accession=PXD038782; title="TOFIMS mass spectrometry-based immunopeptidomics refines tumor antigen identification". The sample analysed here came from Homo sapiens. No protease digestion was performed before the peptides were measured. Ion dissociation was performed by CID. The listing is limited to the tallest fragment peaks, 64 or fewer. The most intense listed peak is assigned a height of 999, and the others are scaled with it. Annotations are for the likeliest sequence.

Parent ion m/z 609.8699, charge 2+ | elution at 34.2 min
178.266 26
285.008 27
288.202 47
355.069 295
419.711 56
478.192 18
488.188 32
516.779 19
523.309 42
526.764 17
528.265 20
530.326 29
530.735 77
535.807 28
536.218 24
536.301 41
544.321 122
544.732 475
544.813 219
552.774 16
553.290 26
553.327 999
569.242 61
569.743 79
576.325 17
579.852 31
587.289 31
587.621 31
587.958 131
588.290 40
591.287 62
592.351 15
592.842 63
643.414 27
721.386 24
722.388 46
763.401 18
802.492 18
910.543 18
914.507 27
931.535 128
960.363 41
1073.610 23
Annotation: 288.202 y2; 530.326 y4; 643.414 y5; 576.325 b4; 802.492 b6; 931.535 b7; 544.321 b8^2+; 910.543 y7-17; 1073.610 y8-17; 914.507 b7-17; 535.807 b8-17^2+
Peptide call: KYQRILERL
Estimated probability: 0.90
Chemical formula: C55H95N17O14; Mass error: +0.7 ppm; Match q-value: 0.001; Source protein: Dynamin-like GTPase OPA1, mitochondrial (OPA1, O60313); Residues the ladder does not order: K1-R4